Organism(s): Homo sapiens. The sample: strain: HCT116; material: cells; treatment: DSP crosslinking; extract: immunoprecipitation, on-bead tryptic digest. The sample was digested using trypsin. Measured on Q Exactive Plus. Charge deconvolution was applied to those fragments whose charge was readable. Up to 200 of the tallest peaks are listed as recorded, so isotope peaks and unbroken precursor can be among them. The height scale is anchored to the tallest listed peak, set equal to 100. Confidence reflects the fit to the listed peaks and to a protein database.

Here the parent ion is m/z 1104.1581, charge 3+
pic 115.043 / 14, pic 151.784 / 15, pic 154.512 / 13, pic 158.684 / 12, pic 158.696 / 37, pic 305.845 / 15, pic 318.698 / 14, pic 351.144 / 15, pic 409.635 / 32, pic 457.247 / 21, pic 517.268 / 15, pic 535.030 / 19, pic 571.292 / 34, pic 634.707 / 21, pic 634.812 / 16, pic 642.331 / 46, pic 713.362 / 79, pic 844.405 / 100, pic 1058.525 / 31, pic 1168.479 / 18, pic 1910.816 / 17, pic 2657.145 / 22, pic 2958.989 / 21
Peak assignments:
y4	457.247
y5	571.292
y6	642.331
y7	713.362
y8	844.405
y10	1058.525
b22-18^2	1168.479
Putative IDs: {"DLDGTC[+57.0215]SLHTTASTLDDDGNYTIMAANPQGR": 0.60, "something else": 0.40}
Precursor neutral mass: 3309.452 Da